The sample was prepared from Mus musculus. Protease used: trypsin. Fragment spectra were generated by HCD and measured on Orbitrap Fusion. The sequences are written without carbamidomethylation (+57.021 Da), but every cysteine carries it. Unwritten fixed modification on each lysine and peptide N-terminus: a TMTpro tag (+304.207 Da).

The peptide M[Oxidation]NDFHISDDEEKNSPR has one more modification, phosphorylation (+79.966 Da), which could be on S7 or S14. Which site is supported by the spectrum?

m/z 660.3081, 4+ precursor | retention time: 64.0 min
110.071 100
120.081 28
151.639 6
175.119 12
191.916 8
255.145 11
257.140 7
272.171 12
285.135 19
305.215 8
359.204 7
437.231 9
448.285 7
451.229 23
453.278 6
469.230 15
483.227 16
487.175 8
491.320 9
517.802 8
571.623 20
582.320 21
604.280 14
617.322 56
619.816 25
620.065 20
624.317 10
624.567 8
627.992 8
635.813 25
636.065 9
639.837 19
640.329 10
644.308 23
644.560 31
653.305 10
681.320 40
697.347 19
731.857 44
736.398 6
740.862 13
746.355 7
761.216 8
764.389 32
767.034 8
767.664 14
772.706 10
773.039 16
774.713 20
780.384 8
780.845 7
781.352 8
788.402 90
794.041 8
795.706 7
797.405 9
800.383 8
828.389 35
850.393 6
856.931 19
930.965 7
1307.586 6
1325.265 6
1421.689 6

Site: S7. Peptide: M[Oxidation]NDFHIS[Phospho]DDEEKNSPR. What is seen for y7++ at 582.320, y8++ at 639.837 and y9++ at 697.347 fits S7 and does not fit S14.

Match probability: 99%
Ions assigned: y1 at 175.119, y2 at 272.171, y3 at 359.204, y5++ at 453.278, y6++ at 517.802, y7++ at 582.320, y8++ at 639.837, y9++ at 697.347, y10++ at 780.845, y12+++ at 604.280, y13+++ at 653.305, b3 at 681.320, b4 at 828.389, b5++ at 483.227, y2-NH3 at 255.145, y10-H3PO4++ at 731.857, y11-H3PO4++ at 788.402, y12-H3PO4++ at 856.931, b3-CH4SO at 617.322, b4-CH4SO at 764.389, precursor-H3PO4++++ at 635.813, precursor-CH4SO++++ at 644.308, internal-FH-CO at 257.140, internal-FH at 285.135, immonium H at 110.071, immonium F at 120.081, cleaved tag at 305.215, precursor-H3PO4++++ isotope at 636.065, precursor-CH4SO++++ isotope at 644.560, y10++ isotope at 781.352